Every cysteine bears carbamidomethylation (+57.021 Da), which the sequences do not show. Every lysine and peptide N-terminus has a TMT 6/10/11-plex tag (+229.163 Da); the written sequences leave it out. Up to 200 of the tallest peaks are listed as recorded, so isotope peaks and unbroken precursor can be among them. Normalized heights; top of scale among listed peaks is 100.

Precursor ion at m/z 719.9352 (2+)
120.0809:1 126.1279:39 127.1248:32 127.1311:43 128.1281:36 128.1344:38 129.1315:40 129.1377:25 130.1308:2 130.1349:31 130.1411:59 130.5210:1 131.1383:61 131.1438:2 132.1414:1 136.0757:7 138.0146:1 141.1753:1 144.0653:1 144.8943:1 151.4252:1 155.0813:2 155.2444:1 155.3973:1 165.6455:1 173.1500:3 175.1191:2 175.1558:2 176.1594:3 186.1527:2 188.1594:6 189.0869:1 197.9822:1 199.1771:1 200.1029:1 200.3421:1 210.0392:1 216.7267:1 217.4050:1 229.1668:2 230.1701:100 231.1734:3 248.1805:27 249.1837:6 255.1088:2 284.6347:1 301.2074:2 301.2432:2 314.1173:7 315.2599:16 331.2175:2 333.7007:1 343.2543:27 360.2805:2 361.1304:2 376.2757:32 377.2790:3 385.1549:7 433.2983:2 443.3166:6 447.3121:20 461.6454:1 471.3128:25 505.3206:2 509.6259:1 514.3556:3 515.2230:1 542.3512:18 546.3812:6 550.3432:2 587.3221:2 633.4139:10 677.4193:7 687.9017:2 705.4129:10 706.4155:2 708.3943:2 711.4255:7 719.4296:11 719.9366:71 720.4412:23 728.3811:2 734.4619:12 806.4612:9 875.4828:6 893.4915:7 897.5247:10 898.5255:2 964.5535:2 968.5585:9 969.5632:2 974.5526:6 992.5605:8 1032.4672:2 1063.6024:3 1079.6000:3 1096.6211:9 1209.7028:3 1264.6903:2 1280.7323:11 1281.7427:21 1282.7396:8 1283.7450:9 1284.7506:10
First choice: LQAYTSVAK
Estimated confidence: very strong, 99%
Modifications: only the fixed ones; Elemental formula: C60[13C]8H113N13[15N]2O18; Calculated monoisotopic mass: 1437.8597 Da; Error: -2.7 ppm; Share of listed intensity explained: 82%; Protein: Nck-associated protein 1-like (NCKAP1L, P55160); Protein's organism: Homo sapiens; Observed mass: 1437.856 Da; Residues whose order the peaks leave open: none
Peak assignments: 230.17 = intact tag, 719.94 = p(2+), 131.14 = reporter ion, 130.14 = reporter ion, 127.13 = reporter ion, 129.13 = reporter ion, 126.13 = reporter ion, 128.13 = reporter ion, 128.13 = reporter ion, 376.28 = y1, 127.12 = reporter ion, 130.13 = reporter ion, 343.25 = b1, 129.14 = reporter ion, 471.31 = b2, 720.44 = p(2+) 13C, 447.31 = y2, 542.35 = b3, 315.26 = a1, 734.46 = y5, 633.41 = y4, 705.41 = b4, 897.52 = y6, 806.46 = b5, 1096.62 = y8, 968.56 = y7, 992.56 = b7, 711.43 = p-NH3(2+), 677.42 = a4, 136.08 = immonium Y, 893.49 = b6, 974.55 = b7-H2O, 546.38 = y3, 875.48 = b6-H2O, 443.32 = a2, 231.17 = intact tag 13C, 1063.60 = b8, 377.28 = y1 13C, 514.36 = a3, 1079.60 = y8-NH3, 969.56 = y7 13C, 898.53 = y6 13C, 131.14 = reporter ion, 706.42 = b4 13C, 130.13 = reporter ion, 200.10 = QA internal, 132.14 = reporter ion 13C, 189.09 = TS internal

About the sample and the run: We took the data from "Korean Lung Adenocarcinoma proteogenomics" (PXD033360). Organism: Homo sapiens. Sample conditions: material: lung tissue; clinical group: never-smoker lung adenocarcinoma without EGFR or ALK alteration; extract: tryptic peptides, high-pH reversed-phase fraction, global proteome; fraction: 20. Cleaved with trypsin. Spectra from Q Exactive, fragmentation method HCD.